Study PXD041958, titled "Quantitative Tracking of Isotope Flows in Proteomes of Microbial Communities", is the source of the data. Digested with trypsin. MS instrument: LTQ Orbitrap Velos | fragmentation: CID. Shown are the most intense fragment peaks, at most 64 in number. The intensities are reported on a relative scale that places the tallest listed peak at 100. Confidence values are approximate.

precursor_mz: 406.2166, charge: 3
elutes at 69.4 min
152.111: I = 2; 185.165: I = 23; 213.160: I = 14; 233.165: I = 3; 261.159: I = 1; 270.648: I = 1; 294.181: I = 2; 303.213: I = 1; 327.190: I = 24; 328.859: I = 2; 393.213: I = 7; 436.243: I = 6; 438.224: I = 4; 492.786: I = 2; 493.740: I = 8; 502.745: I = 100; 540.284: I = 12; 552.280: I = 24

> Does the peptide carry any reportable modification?
Negative.

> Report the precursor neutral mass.
1215.628 Da, found by subtracting 1.00728 from the m/z and multiplying the difference by 3.

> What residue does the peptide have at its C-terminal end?
The residue is lysine (K).

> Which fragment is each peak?
502.745 y7²⁺ | 552.280 y8²⁺ | 185.165 a2 | 213.160 b2 | 493.740 y7-H2O²⁺ | 438.224 y6²⁺ | 152.111 y2²⁺ | 303.213 y2

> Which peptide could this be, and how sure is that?
LVEYFFDRK, confident

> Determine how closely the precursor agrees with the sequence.
The mass error is -0.7 ppm, as the calculated m/z is 406.2169.

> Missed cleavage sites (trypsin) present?
Cleavage was missed after R8, for a total of 1.

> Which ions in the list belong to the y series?
y2, y6, y7 and y8.

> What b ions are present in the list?
b2.